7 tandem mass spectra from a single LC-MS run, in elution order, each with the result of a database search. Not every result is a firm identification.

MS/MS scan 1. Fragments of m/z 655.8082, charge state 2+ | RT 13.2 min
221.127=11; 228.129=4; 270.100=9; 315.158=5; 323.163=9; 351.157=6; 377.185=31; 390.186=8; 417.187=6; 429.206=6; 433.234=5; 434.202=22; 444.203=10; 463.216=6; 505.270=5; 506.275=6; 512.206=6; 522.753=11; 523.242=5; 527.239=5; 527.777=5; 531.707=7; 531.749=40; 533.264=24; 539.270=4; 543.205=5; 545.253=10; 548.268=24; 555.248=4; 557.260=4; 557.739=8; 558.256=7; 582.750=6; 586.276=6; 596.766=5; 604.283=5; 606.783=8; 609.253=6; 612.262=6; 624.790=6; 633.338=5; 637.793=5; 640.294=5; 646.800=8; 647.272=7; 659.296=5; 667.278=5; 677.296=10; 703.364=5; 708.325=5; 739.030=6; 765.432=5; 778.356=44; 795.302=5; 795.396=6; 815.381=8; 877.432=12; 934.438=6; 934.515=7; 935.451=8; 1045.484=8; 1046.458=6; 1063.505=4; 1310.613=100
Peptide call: TFQGVTEDAKNT
Posterior probability: 99%
Also possible: none
Labelled peaks:
221.127=11 [a2]; 228.129=4 [?]; 270.100=9 [?]; 315.158=5 [?]; 323.163=9 [?]; 351.157=6 [?]; 377.185=31 [b3]; 390.186=8 [?]; 417.187=6 [?]; 429.206=6 [internal DAKN]; 433.234=5 [y4]; 434.202=22 [b4]; 444.203=10 [?]; 463.216=6 [?]; 505.270=5 [?]; 506.275=6 [?]; 512.206=6 [?]; 522.753=11 [y10-H2O²⁺]; 523.242=5 [y10-NH3²⁺]; 527.239=5 [?]; 527.777=5 [?]; 531.707=7 [?]; 531.749=40 [y10²⁺]; 533.264=24 [b5]; 539.270=4 [b10²⁺]; 543.205=5 [?]; 545.253=10 [?]; 548.268=24 [y5]; 555.248=4 [?]; 557.260=4 [?]; 557.739=8 [?]; 558.256=7 [?]; 582.750=6 [?]; 586.276=6 [?]; 596.766=5 [y11-NH3²⁺]; 604.283=5 [?]; 606.783=8 [?]; 609.253=6 [?]; 612.262=6 [?]; 624.790=6 [?]; 633.338=5 [?]; 637.793=5 [?]; 640.294=5 [?]; 646.800=8 [precursor-H2O²⁺]; 647.272=7 [?]; 659.296=5 [y6-H2O]; 667.278=5 [?]; 677.296=10 [?]; 703.364=5 [?]; 708.325=5 [?]; 739.030=6 [?]; 765.432=5 [?]; 778.356=44 [y7]; 795.302=5 [?]; 795.396=6 [?]; 815.381=8 [?]; 877.432=12 [y8]; 934.438=6 [y9]; 934.515=7 [?]; 935.451=8 [?]; 1045.484=8 [y10-NH3]; 1046.458=6 [?]; 1063.505=4 [?]; 1310.613=100 [precursor]

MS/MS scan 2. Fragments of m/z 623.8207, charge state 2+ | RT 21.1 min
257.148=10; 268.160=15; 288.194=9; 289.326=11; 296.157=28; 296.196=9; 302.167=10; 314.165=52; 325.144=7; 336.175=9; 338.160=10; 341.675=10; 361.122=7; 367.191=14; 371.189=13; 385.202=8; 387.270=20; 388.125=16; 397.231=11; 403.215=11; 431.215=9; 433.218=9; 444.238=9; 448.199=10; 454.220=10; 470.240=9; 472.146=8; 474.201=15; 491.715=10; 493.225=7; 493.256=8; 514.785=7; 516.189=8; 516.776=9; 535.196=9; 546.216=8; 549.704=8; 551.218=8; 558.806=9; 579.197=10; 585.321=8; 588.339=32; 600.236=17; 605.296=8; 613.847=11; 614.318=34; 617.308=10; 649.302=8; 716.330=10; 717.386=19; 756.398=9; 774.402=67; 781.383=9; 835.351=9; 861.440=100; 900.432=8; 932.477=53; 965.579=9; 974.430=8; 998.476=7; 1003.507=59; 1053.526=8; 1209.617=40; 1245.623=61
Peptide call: ELAASGENSVLR as its M+1 isotope
Posterior probability: 99%
Also possible: none
Labelled peaks:
257.148=10 [?]; 268.160=15 [?]; 288.194=9 [?]; 289.326=11 [?]; 296.157=28 [b3-H2O]; 296.196=9 [?]; 302.167=10 [?]; 314.165=52 [b3]; 325.144=7 [?]; 336.175=9 [?]; 338.160=10 [?]; 341.675=10 [?]; 361.122=7 [?]; 367.191=14 [b4-H2O]; 371.189=13 [?]; 385.202=8 [b4]; 387.270=20 [y3]; 388.125=16 [?]; 397.231=11 [?]; 403.215=11 [?]; 431.215=9 [y8²⁺]; 433.218=9 [?]; 444.238=9 [?]; 448.199=10 [?]; 454.220=10 [b5-H2O]; 470.240=9 [?]; 472.146=8 [?]; 474.201=15 [?]; 491.715=10 [?]; 493.225=7 [?]; 493.256=8 [y10-H2O²⁺]; 514.785=7 [?]; 516.189=8 [?]; 516.776=9 [?]; 535.196=9 [?]; 546.216=8 [?]; 549.704=8 [?]; 551.218=8 [?]; 558.806=9 [y11²⁺]; 579.197=10 [?]; 585.321=8 [?]; 588.339=32 [y5]; 600.236=17 [?]; 605.296=8 [?]; 613.847=11 [?]; 614.318=34 [precursor-H2O²⁺]; 617.308=10 [?]; 649.302=8 [?]; 716.330=10 [?]; 717.386=19 [y6]; 756.398=9 [y7-H2O]; 774.402=67 [y7]; 781.383=9 [?]; 835.351=9 [?]; 861.440=100 [y8]; 900.432=8 [?]; 932.477=53 [y9]; 965.579=9 [?]; 974.430=8 [?]; 998.476=7 [?]; 1003.507=59 [y10]; 1053.526=8 [b11-H2O]; 1209.617=40 [?]; 1245.623=61 [?]

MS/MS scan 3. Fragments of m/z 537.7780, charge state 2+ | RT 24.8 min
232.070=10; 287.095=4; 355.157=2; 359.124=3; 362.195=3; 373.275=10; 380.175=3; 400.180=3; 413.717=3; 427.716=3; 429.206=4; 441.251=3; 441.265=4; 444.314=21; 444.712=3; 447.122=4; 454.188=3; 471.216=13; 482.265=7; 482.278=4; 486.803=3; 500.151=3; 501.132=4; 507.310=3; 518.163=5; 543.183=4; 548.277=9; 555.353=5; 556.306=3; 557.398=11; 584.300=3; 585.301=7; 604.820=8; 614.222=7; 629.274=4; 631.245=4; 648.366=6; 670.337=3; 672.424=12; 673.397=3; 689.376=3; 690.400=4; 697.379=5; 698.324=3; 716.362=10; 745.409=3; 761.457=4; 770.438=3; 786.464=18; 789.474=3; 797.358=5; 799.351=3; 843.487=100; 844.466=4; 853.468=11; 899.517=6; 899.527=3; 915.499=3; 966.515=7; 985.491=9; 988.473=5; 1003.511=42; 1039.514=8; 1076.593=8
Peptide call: AC[Carbamidomethyl]GNDIALIK
Posterior probability: 99%
Also possible: none
Labelled peaks:
232.070=10 [b2]; 287.095=4 [internal GND]; 355.157=2 [?]; 359.124=3 [?]; 362.195=3 [?]; 373.275=10 [y3]; 380.175=3 [?]; 400.180=3 [internal GNDI]; 413.717=3 [?]; 427.716=3 [?]; 429.206=4 [?]; 441.251=3 [?]; 441.265=4 [?]; 444.314=21 [y4]; 444.712=3 [?]; 447.122=4 [internal C[Carbamidomethyl]GND]; 454.188=3 [?]; 471.216=13 [?]; 482.265=7 [?]; 482.278=4 [?]; 486.803=3 [?]; 500.151=3 [b5-H2O]; 501.132=4 [b5-NH3]; 507.310=3 [?]; 518.163=5 [b5]; 543.183=4 [?]; 548.277=9 [?]; 555.353=5 [?]; 556.306=3 [?]; 557.398=11 [y5]; 584.300=3 [?]; 585.301=7 [?]; 604.820=8 [?]; 614.222=7 [b6-NH3]; 629.274=4 [?]; 631.245=4 [b6]; 648.366=6 [?]; 670.337=3 [?]; 672.424=12 [y6]; 673.397=3 [?]; 689.376=3 [?]; 690.400=4 [?]; 697.379=5 [?]; 698.324=3 [?]; 716.362=10 [?]; 745.409=3 [?]; 761.457=4 [?]; 770.438=3 [?]; 786.464=18 [y7]; 789.474=3 [?]; 797.358=5 [b8-H2O]; 799.351=3 [?]; 843.487=100 [y8]; 844.466=4 [?]; 853.468=11 [?]; 899.517=6 [?]; 899.527=3 [?]; 915.499=3 [?]; 966.515=7 [?]; 985.491=9 [?]; 988.473=5 [?]; 1003.511=42 [y9]; 1039.514=8 [?]; 1076.593=8 [?]

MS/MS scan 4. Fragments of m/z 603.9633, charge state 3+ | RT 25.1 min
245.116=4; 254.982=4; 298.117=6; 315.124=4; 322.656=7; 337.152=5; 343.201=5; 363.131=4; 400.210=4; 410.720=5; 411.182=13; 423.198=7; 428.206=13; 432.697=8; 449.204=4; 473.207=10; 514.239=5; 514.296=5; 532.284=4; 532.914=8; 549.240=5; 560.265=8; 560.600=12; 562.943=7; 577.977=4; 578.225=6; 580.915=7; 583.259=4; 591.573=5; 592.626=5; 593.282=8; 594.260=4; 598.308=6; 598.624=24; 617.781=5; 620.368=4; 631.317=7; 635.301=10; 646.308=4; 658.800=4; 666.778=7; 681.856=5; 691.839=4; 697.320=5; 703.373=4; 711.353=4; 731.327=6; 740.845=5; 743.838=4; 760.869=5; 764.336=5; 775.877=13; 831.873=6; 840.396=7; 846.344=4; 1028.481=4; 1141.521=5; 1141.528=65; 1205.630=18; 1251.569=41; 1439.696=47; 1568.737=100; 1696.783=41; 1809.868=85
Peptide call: LQ[Deamidated]QGLQPVVDHATC[Carbamidomethyl]SR
Posterior probability: 85%
Also possible: LQQ[Deamidated]GLQPVVDHATC[Carbamidomethyl]SR [10%]
These differ only in where the modification sits.
Labelled peaks (top candidate):
245.116=4 [?]; 254.982=4 [?]; 298.117=6 [?]; 315.124=4 [internal Q[Deamidated]QG]; 322.656=7 [?]; 337.152=5 [?]; 343.201=5 [a3]; 363.131=4 [?]; 400.210=4 [?]; 410.720=5 [?]; 411.182=13 [b4-NH3]; 423.198=7 [?]; 428.206=13 [b4]; 432.697=8 [?]; 449.204=4 [?]; 473.207=10 [y8²⁺]; 514.239=5 [y9-NH3²⁺]; 514.296=5 [?]; 532.284=4 [?]; 532.914=8 [?]; 549.240=5 [?]; 560.265=8 [?]; 560.600=12 [?]; 562.943=7 [?]; 577.977=4 [?]; 578.225=6 [?]; 580.915=7 [?]; 583.259=4 [?]; 591.573=5 [?]; 592.626=5 [?]; 593.282=8 [?]; 594.260=4 [y5]; 598.308=6 [?]; 598.624=24 [?]; 617.781=5 [?]; 620.368=4 [?]; 631.317=7 [?]; 635.301=10 [y11²⁺]; 646.308=4 [?]; 658.800=4 [?]; 666.778=7 [?]; 681.856=5 [?]; 691.839=4 [y12²⁺]; 697.320=5 [?]; 703.373=4 [?]; 711.353=4 [y13-H2O²⁺]; 731.327=6 [y6]; 740.845=5 [?]; 743.838=4 [?]; 760.869=5 [?]; 764.336=5 [?]; 775.877=13 [y14-NH3²⁺]; 831.873=6 [?]; 840.396=7 [y15-NH3²⁺]; 846.344=4 [y7]; 1028.481=4 [?]; 1141.521=5 [?]; 1141.528=65 [y10]; 1205.630=18 [?]; 1251.569=41 [y11-H2O]; 1439.696=47 [y13]; 1568.737=100 [?]; 1696.783=41 [y15]; 1809.868=85 [precursor]

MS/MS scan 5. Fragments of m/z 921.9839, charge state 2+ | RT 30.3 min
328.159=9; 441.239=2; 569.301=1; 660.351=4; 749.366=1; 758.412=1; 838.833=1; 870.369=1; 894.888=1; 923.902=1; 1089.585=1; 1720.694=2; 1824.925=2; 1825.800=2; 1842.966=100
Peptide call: [Carbamidomethyl]-GNVIQANPGFKPSSEIK
Posterior probability: 40%
Also possible: other [60%]
Labelled peaks:
328.159=9 [b3]; 441.239=2 [b4]; 569.301=1 [b5]; 660.351=4 [y6]; 749.366=1 [?]; 758.412=1 [y14²⁺]; 838.833=1 [?]; 870.369=1 [?]; 894.888=1 [?]; 923.902=1 [?]; 1089.585=1 [y10]; 1720.694=2 [?]; 1824.925=2 [?]; 1825.800=2 [?]; 1842.966=100 [precursor]

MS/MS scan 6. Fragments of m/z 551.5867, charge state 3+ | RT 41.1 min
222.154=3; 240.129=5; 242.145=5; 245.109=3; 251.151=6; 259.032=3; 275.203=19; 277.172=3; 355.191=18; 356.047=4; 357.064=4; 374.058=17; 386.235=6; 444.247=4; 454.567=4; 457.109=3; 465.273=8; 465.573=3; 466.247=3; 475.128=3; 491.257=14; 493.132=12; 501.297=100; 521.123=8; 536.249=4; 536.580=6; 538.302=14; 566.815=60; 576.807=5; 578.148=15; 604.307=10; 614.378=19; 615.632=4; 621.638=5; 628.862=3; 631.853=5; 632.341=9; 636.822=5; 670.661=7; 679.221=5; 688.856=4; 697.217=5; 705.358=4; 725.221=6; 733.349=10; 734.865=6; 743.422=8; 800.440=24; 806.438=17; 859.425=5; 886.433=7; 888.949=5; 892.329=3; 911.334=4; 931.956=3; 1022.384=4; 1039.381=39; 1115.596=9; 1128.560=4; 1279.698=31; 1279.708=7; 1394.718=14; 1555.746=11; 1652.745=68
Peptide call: C[Pyro-carbamidomethyl]DDFGFKGELPEKK
Posterior probability: 75%
Also possible: other [25%]
Labelled peaks:
222.154=3 [?]; 240.129=5 [?]; 242.145=5 [y4-H2O²⁺]; 245.109=3 [?]; 251.151=6 [y4²⁺]; 259.032=3 [b2]; 275.203=19 [y2]; 277.172=3 [?]; 355.191=18 [internal PEK]; 356.047=4 [b3-H2O]; 357.064=4 [?]; 374.058=17 [b3]; 386.235=6 [y3-H2O]; 444.247=4 [?]; 454.567=4 [?]; 457.109=3 [?]; 465.273=8 [?]; 465.573=3 [y12³⁺]; 466.247=3 [?]; 475.128=3 [?]; 491.257=14 [?]; 493.132=12 [a4]; 501.297=100 [y4]; 521.123=8 [b4]; 536.249=4 [?]; 536.580=6 [?]; 538.302=14 [y9²⁺]; 566.815=60 [y10²⁺]; 576.807=5 [?]; 578.148=15 [b5]; 604.307=10 [?]; 614.378=19 [y5]; 615.632=4 [?]; 621.638=5 [?]; 628.862=3 [?]; 631.853=5 [?]; 632.341=9 [?]; 636.822=5 [?]; 670.661=7 [?]; 679.221=5 [?]; 688.856=4 [y12-H2O²⁺]; 697.217=5 [a6]; 705.358=4 [?]; 725.221=6 [b6]; 733.349=10 [?]; 734.865=6 [?]; 743.422=8 [y6]; 800.440=24 [y7]; 806.438=17 [?]; 859.425=5 [?]; 886.433=7 [?]; 888.949=5 [?]; 892.329=3 [b8-H2O]; 911.334=4 [?]; 931.956=3 [?]; 1022.384=4 [?]; 1039.381=39 [b9]; 1115.596=9 [y10-NH3]; 1128.560=4 [?]; 1279.698=31 [?]; 1279.708=7 [y11]; 1394.718=14 [y12]; 1555.746=11 [?]; 1652.745=68 [precursor]

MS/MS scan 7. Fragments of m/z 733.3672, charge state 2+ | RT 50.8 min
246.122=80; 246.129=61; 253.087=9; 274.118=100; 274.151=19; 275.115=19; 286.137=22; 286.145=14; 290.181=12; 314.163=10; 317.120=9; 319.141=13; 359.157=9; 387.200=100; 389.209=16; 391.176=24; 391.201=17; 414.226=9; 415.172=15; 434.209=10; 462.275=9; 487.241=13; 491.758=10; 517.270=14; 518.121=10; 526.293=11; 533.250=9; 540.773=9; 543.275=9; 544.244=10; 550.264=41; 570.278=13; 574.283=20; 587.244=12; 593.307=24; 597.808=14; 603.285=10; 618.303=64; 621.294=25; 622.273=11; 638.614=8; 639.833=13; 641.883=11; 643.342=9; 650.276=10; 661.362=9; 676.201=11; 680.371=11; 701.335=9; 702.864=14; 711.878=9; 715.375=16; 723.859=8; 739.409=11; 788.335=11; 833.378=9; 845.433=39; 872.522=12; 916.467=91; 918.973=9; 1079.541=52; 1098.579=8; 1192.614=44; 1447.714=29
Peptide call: unidentified

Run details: Protease: trypsin.